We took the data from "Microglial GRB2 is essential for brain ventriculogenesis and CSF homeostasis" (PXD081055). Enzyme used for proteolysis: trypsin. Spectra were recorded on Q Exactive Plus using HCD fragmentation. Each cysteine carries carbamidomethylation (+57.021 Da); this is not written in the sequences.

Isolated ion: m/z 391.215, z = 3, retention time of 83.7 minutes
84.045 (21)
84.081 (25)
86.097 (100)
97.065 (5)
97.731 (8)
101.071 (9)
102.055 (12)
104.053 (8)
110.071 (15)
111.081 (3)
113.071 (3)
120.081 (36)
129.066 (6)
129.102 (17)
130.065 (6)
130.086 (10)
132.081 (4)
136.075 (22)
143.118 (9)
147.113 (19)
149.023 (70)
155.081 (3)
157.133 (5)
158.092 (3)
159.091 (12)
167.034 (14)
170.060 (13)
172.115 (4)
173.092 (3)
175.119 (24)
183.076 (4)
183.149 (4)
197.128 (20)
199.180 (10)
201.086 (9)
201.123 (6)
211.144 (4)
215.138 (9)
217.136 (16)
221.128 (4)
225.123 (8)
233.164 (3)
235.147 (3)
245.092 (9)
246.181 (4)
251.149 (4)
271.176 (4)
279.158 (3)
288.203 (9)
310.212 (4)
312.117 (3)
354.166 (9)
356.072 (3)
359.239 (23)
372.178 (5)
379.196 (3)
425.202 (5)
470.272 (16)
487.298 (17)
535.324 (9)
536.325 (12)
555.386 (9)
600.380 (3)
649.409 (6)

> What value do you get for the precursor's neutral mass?
It comes to 1170.623 Da, via (m/z − 1.00728) × 3.

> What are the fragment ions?
175.119 y1 +R, 288.203 y2 +L, 359.239 y3 +A, 487.298 y4 +Q, 600.380 y5 +I, 372.178 b3 +EIE, 158.092 y1-NH3, 271.176 y2-NH3, 470.272 y4-NH3, 225.123 b2-H2O, 354.166 b3-H2O, 425.202 b4-H2O, 102.055 a1, 215.138 a2, 84.045 E-H2O immonium, 86.097 L/I immonium, 101.071 Q immonium

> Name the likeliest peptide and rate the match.
EIEAEIQALR (prob. 0.99)

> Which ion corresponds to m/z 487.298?
Peak m/z 487.298 -> y4: the last 4 residues (QALR), charge 1+.